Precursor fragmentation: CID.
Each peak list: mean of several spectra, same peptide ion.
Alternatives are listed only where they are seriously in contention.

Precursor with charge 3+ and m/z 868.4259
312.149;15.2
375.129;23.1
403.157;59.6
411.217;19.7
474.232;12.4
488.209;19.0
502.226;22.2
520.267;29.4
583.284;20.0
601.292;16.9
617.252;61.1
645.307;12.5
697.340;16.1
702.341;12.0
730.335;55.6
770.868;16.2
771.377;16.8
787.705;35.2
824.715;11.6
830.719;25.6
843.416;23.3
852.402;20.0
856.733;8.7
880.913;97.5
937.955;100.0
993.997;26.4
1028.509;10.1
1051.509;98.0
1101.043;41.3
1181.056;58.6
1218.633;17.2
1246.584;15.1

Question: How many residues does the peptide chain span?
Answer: It has 23 residues.

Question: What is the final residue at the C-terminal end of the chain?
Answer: K = lysine.

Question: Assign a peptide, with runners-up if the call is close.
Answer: IEC(cam)VDIIGYFIDHHGTEVGGLMK (confidence 99%)

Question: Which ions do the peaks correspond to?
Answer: 1051.509 y(19)++ | 880.913 y(16)++ | 617.252 b(5) | 403.157 b(3) | 1181.056 y(21)++ | 730.335 b(6) | 1101.043 y(20)++ | 787.705 y(21)+++ | 993.997 y(18)++ | 830.719 y(22)+++ | 843.416 b(7) | 375.129 int. C(cam)VD | 502.226 b(4) | 583.284 y(11)++ | 852.402 y(15)++ | 488.209 int. C(cam)VDI | 771.377 y(14)++ iso1 | 770.868 y(14)++ | 697.340 y(13)++ | 474.232 a(4) | 702.341 a(6) | 1028.509 y(10)